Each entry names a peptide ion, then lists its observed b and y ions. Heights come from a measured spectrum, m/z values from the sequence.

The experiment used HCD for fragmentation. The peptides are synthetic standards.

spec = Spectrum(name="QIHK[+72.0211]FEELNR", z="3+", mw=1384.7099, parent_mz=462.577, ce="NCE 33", mzs=[175.119, 201.627, 242.150, 289.162, 290.166, 363.700, 379.209, 402.246, 504.261, 531.289, 572.791, 579.325, 629.333, 660.331, 726.393, 807.400, 855.436, 1007.516], intensities=[0.53, 0.02, 0.01, 0.54, 0.06, 0.01, 0.55, 0.96, 0.02, 1.00, 0.10, 0.07, 0.01, 0.65, 0.02, 0.37, 0.03, 0.18], assignment=["y1", "y3++", "b2", "y2", "b4++", "b5++", "b3", "y3", "y7++", "y4", "y8++", "b4", "y9++", "y5", "b5", "y6", "b6", "y7"])

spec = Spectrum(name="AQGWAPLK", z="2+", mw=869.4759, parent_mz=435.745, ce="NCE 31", mzs=[147.113, 200.103, 257.124, 260.197, 357.250, 400.227, 428.287, 443.204, 514.241, 614.366, 671.388, 724.378, 799.446], intensities=[0.27, 0.47, 0.07, 0.07, 0.85, 0.07, 0.24, 0.01, 0.03, 0.03, 1.00, 0.02, 0.02], assignment=["y1", "b2", "b3", "y2", "y3", "y7++", "y4", "b4", "b5", "y5", "y6", "b7", "y7"])

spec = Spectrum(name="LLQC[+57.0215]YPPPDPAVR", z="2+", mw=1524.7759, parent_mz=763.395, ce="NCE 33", mzs=[175.119, 227.175, 355.234, 376.208, 424.735, 442.277, 515.265, 654.357, 678.328, 751.410, 848.462, 1011.526, 1171.556, 1299.615], intensities=[0.05, 0.07, 0.09, 0.06, 0.11, 0.86, 0.05, 0.04, 0.01, 0.18, 1.00, 0.11, 0.11, 0.01], assignment=["y1", "b2", "b3", "y7++", "y8++", "y4", "b4", "y6", "b5", "y7", "y8", "y9", "y10", "y11"])

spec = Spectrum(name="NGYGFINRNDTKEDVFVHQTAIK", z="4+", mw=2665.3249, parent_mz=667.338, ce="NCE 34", mzs=[147.113, 172.072, 260.197, 331.234, 335.135, 349.203, 398.737, 432.282, 472.272, 521.806, 560.340, 643.841, 672.348, 697.399, 710.043, 758.412, 759.066, 778.073, 796.468, 832.427, 851.435, 943.536, 1042.604, 1151.523, 1157.631, 1286.674], intensities=[0.55, 1.00, 0.17, 0.09, 0.26, 0.23, 0.04, 0.14, 0.04, 0.11, 0.16, 0.08, 0.04, 0.48, 0.05, 0.10, 0.07, 0.35, 0.23, 0.11, 0.12, 0.30, 0.08, 0.08, 0.11, 0.09], assignment=["y1", "b2", "y2", "y3", "b3", "y6++", "y7++", "y4", "y8++", "y9++", "y5", "y11++", "y17+++", "y6", "y18+++", "y13++", "y19+++", "y20+++", "y7", "y21+++", "y22+++", "y8", "y9", "b10", "y10", "y11"])

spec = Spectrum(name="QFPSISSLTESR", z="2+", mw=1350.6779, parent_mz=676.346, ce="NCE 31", mzs=[175.119, 262.151, 276.134, 390.198, 391.194, 460.219, 492.241, 538.783, 605.325, 612.317, 692.357, 779.389, 860.451, 892.473, 961.499, 979.505, 1076.558, 1223.627], intensities=[0.37, 0.14, 0.19, 0.01, 0.01, 0.01, 0.12, 0.30, 0.05, 0.08, 0.16, 0.55, 0.04, 0.16, 0.04, 0.18, 1.00, 0.03], assignment=["y1", "y2", "b2", "y7++", "y3", "b4", "y4", "y10++", "y5", "y11++", "y6", "y7", "b8", "y8", "b9", "y9", "y10", "y11"])

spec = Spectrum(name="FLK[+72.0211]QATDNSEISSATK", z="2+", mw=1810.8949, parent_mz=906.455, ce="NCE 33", mzs=[406.230, 461.276, 493.262, 676.320, 822.420, 936.463, 1051.490, 1152.538, 1223.575, 1351.634], intensities=[0.37, 0.96, 1.00, 0.92, 0.28, 0.60, 0.45, 0.77, 0.88, 0.44], assignment=["y4", "b3", "y5", "y13++", "y8", "y9", "y10", "y11", "y12", "y13"])

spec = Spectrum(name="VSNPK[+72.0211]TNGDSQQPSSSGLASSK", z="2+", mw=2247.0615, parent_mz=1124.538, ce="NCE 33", mzs=[147.113, 234.145, 301.151, 321.177, 392.214, 562.320, 649.352, 699.367, 736.384, 823.416, 920.468, 1031.488, 1048.527, 1263.618, 1435.666], intensities=[0.05, 0.07, 0.06, 0.18, 0.15, 0.14, 0.16, 0.07, 0.17, 0.05, 1.00, 0.16, 0.10, 0.12, 0.23], assignment=["y1", "y2", "b3", "y3", "y4", "y6", "y7", "b6", "y8", "y9", "y10", "y20++", "y11", "y13", "y15"])

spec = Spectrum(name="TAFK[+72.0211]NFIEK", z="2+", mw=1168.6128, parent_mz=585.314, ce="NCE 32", mzs=[147.113, 173.092, 276.155, 320.160, 389.239, 391.198, 425.737, 499.271, 520.277, 534.790, 536.308, 634.320, 650.351, 781.388, 850.467, 894.472, 997.535, 1068.572], intensities=[0.23, 1.00, 0.12, 0.01, 0.06, 0.01, 0.02, 0.38, 0.03, 0.03, 0.10, 0.02, 0.28, 0.02, 0.40, 0.01, 0.39, 0.06], assignment=["y1", "b2", "y2", "b3", "y3", "b6++", "y6++", "y7++", "b4", "y8++", "y4", "b5", "y5", "b6", "y6", "b7", "y7", "y8"])

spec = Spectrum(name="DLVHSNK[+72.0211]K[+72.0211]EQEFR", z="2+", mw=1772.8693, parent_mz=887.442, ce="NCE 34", mzs=[175.119, 229.118, 322.187, 465.246, 552.278, 579.289, 666.321, 708.331, 723.852, 773.386, 829.928, 866.437, 908.447, 1066.553, 1108.563, 1195.595, 1222.606, 1309.638, 1446.697], intensities=[0.40, 0.25, 0.21, 0.19, 0.10, 0.14, 0.04, 0.13, 0.74, 0.09, 0.07, 0.06, 0.17, 0.06, 0.16, 0.07, 0.36, 1.00, 0.45], assignment=["y1", "b2", "y2", "b4", "b5", "y4", "b6", "y5", "y10++", "y11++", "y12++", "b7", "y6", "b8", "y7", "b9", "y8", "y9", "y10"])